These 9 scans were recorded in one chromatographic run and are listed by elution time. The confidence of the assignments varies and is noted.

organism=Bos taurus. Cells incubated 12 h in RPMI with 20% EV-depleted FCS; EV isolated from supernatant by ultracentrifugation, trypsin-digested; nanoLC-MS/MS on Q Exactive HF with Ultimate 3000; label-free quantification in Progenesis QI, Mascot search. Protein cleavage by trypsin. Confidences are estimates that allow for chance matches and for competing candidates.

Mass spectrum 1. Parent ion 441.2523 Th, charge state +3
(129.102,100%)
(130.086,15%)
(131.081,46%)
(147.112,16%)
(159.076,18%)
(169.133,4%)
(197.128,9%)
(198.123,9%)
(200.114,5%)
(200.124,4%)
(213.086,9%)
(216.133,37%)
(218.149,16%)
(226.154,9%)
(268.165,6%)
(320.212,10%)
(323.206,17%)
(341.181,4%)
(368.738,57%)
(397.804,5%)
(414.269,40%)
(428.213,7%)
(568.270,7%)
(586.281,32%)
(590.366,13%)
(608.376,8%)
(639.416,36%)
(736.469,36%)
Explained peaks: none
Potential peptides: unidentified

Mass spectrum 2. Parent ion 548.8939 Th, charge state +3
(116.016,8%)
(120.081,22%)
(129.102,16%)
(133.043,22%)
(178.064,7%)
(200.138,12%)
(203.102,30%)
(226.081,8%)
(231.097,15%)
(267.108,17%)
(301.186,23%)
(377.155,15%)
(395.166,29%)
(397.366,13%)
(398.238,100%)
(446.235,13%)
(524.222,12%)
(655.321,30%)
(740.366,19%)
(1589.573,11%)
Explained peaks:
  301.186 y3 +PGK
  398.238 y4 +P
  655.321 y6 +PC[+57.0215]
  267.108 b2 +EH
  395.166 b3 +Q
  129.102 y1-H2O
  377.155 b3-H2O
  524.222 b4-H2O
  120.081 imm(F)
  133.043 imm(C(cam))
Potential peptides:
1. EHQFC[+57.0215]C[+57.0215]QPC[+57.0215]PPGK (prob. 0.90)
Mods: carbamidomethylation on C5, carbamidomethylation on C6 and carbamidomethylation on C9
Precursor mass error: -2.7 ppm
Intensity explained: 68%
Source protein: Tumor necrosis factor receptor superfamily member 6 (FAS, P51867)

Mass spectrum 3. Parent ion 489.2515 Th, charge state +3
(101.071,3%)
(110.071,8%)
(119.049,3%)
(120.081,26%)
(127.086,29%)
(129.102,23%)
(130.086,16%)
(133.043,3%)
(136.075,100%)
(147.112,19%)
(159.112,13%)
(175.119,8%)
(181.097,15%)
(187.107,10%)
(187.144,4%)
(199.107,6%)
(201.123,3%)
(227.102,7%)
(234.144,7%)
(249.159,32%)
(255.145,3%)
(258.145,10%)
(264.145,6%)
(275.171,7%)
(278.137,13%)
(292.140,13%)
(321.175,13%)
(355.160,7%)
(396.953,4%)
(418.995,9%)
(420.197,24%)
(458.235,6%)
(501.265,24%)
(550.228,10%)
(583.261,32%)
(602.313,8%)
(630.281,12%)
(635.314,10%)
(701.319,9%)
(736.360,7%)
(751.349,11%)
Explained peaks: none
Potential peptides: unassigned

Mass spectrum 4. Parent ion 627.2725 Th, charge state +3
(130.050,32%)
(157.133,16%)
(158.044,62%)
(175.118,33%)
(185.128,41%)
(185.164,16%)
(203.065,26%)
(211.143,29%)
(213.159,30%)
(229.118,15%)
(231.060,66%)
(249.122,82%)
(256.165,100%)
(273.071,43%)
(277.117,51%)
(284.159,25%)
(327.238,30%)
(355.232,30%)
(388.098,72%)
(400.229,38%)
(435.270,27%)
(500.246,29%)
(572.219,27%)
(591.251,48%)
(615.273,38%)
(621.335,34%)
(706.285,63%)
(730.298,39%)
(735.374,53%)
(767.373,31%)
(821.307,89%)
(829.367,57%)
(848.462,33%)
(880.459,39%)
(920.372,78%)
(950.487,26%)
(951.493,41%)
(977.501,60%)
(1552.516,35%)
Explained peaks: none
Potential peptides: no reliable match

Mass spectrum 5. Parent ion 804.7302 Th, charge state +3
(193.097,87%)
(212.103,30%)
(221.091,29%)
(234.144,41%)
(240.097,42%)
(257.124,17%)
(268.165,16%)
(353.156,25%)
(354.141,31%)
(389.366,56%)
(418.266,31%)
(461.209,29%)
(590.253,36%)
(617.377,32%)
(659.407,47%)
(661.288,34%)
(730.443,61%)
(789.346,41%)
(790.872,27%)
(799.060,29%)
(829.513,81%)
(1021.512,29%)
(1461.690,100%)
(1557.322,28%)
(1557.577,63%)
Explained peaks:
  461.209 y5
  590.253 y6 +E
  661.288 y7 +A
  789.346 y8 +Q
  1461.690 y14
  221.091 b2 +GY
  790.872 y15-H2O^2
  193.097 a2
  799.060 precursor-NH3^3
  268.165 int PGL
  617.377 int PGLLVH
Potential peptides:
1. GYNPGLLVHPDLAYLQAEGGGDR (prob. 0.90)
Mods: none
Precursor mass error: -7.5 ppm
Intensity explained: 44%
Source protein: Nuclear factor NF-kappa-B p105 subunit (NFKB1, A0AAA9T8S7)

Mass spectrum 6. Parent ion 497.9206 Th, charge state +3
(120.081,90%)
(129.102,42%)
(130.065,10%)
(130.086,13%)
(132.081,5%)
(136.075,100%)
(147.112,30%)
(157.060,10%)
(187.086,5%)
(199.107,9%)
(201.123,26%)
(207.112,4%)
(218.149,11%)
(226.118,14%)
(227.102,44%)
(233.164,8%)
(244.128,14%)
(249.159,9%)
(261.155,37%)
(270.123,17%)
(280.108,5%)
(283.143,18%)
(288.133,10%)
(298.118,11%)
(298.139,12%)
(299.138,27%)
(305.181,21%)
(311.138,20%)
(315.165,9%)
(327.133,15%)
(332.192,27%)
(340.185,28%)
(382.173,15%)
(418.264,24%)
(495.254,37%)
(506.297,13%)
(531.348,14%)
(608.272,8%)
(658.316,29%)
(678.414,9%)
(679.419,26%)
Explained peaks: none
Potential peptides: no peptide assigned

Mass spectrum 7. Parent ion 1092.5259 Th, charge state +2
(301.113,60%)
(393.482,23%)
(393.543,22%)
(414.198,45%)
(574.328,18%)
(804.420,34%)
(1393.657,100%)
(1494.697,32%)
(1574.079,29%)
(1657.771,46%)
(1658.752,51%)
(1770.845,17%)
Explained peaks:
  574.328 y5
  804.420 y7 +TE
  1393.657 y12
  1494.697 y13 +T
  1657.771 y14 +Y
  1770.845 y15 +I
  301.113 b3 +DGQ
  414.198 b4 +L
Potential peptides:
1. DGQLIYTPFTEDTETVAQR (prob. 0.90)
Mods: none
Precursor mass error: -0.5 ppm
Intensity explained: 74%
Source protein: Presenilin-1 (PSEN1, Q9XT97)

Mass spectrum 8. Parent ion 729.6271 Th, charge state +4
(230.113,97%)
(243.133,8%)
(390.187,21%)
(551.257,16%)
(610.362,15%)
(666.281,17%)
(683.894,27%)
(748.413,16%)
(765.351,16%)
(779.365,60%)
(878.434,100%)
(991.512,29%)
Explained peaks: none
Potential peptides: unidentified

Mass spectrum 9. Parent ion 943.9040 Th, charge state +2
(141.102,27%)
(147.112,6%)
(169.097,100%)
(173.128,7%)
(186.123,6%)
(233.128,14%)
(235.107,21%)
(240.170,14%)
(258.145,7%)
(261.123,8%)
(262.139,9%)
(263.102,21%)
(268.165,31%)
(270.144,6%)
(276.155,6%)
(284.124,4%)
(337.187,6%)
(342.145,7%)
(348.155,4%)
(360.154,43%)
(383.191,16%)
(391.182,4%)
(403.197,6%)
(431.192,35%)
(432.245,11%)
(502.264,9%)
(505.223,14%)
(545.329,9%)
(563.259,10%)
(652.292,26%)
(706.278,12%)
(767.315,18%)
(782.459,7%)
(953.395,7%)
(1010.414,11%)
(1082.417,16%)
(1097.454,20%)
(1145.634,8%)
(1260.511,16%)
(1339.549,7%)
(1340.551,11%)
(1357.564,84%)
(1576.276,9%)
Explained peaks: none
Potential peptides: unassigned